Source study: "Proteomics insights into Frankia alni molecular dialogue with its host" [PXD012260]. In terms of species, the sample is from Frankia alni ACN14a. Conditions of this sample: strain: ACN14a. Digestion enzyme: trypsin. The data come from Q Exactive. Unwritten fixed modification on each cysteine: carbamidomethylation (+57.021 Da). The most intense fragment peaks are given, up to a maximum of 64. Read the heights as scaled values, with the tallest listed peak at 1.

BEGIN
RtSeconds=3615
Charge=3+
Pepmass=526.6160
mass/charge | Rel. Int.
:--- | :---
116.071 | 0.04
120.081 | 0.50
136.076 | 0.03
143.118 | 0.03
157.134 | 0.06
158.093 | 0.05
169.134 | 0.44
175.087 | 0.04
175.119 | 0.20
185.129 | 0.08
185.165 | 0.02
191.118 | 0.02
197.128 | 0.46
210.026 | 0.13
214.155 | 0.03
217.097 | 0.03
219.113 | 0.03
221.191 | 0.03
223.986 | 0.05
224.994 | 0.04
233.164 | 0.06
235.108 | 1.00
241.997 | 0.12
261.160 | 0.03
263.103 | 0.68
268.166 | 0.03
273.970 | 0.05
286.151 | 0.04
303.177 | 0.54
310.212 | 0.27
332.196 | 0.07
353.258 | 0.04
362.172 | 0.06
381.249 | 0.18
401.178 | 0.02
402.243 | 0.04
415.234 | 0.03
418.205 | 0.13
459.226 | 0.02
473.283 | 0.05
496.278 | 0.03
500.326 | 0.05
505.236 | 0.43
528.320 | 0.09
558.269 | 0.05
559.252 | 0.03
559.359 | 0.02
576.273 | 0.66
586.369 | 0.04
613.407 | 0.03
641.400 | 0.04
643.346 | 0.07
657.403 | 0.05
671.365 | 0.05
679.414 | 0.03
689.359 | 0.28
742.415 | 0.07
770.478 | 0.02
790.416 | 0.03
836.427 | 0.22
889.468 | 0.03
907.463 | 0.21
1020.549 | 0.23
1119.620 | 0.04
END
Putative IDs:
* DFVPVLAFLASDGAR: 0.99
Precursor mass error: +0.8 ppm
Share of listed intensity explained: 85%
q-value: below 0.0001
Protein's organism: Frankia alni
Order not fixed by the main ion series: D1-F2, G13-A14
Interpreted peaks: 175.119 y(1), 303.177 y(3), 418.205 y(4), 505.236 y(5), 576.273 y(6), 689.359 y(7), 836.427 y(8), 907.463 y(9), 1020.549 y(10), 1119.620 y(11), 263.103 b(2), 362.172 b(3), 459.226 b(4), 742.415 b(7), 158.093 y(1)-NH3, 286.151 y(3)-NH3, 401.178 y(4)-NH3, 558.269 y(6)-H2O, 559.252 y(6)-NH3, 235.108 a(2), 157.134 internal-LA-CO, 169.134 internal-VP-CO, 185.129 internal-LA, 191.118 internal-AF-CO, 197.128 internal-VP, 219.113 internal-AF, 233.164 internal-FL-CO, 261.160 internal-FL, 310.212 internal-PVL, 332.196 internal-LAF, 381.249 internal-PVLA, 528.320 internal-PVLAF, 641.400 internal-PVLAFL, 120.081 immonium F